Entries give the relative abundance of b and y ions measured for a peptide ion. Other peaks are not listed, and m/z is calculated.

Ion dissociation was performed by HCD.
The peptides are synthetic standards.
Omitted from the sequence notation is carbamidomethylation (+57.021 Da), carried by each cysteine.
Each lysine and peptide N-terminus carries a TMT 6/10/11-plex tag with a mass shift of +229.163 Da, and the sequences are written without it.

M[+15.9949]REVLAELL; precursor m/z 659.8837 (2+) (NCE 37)
132.102 : 24 [y1]
245.186 : 50 [y2]
381.212 : 8 [b4++]
437.755 : 14 [b5++]
473.273 : 19 [b6++]
537.794 : 100 [b7++]
594.336 : 28 [b8++]
874.502 : 4 [b5]
942.562 : 11 [y8]
945.539 : 6 [b6]
1074.582 : 24 [b7]

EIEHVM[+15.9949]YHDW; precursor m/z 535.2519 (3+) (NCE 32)
205.097 : 22 [y1]
320.124 : 19 [y2]
359.213 : 12 [b1]
369.703 : 63 [b4++]
419.237 : 21 [b5++]
457.183 : 13 [y3]
472.297 : 18 [b2]
492.755 : 42 [b6++]
502.208 : 2 [y7++]
574.286 : 17 [b7++]
601.339 : 100 [b3]
620.246 : 4 [y4]
642.816 : 12 [b8++]
700.329 : 24 [b9++]
738.398 : 38 [b4]
767.282 : 12 [y5]
837.467 : 14 [b5]
866.350 : 8 [y6]
984.502 : 9 [b6]
1147.566 : 5 [b7]

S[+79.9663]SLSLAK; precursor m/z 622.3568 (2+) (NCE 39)
376.276 : 100 [y1]
397.169 : 18 [b1]
447.313 : 44 [y2]
560.397 : 26 [y3]
597.285 : 6 [b3]
647.429 : 36 [y4]
760.513 : 7 [y5]
847.545 : 14 [y6]

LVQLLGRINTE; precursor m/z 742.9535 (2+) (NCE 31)
249.108 : 11 [y2]
343.254 : 100 [b1]
363.151 : 6 [y3]
442.323 : 59 [b2]
476.235 : 5 [y4]
505.340 : 38 [b7++]
561.882 : 10 [b8++]
570.381 : 47 [b3]
618.903 : 32 [b9++]
669.427 : 27 [b10++]
683.465 : 41 [b4]
689.358 : 25 [y6]
796.549 : 27 [b5]
802.442 : 25 [y7]
853.571 : 7 [b6]
915.526 : 26 [y8]
1043.584 : 42 [y9]
1142.653 : 59 [y10]

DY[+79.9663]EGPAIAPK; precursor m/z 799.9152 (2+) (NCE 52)
345.197 : 100 [b1]
376.276 : 35 [y1]
473.328 : 43 [y2]
544.366 : 7 [y3]
588.227 : 17 [b2]
717.269 : 16 [b3]
774.291 : 20 [b4]
871.344 : 8 [b5]
942.381 : 6 [b6]

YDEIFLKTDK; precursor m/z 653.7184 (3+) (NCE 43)
376.276 : 100 [y1]
393.234 : 23 [b1]
475.308 : 10 [y4++]
491.303 : 19 [y2]
508.260 : 74 [b2]
531.850 : 10 [y5++]
592.350 : 40 [y3]
605.384 : 11 [y6++]
637.303 : 69 [b3]
661.926 : 6 [y7++]
684.402 : 8 [b7++]
726.447 : 8 [y8++]
734.926 : 2 [b8++]
750.387 : 36 [b4]
783.961 : 6 [y9++]
897.456 : 28 [b5]
949.608 : 5 [y4]
1010.540 : 13 [b6]
1062.692 : 4 [y5]
1209.761 : 6 [y6]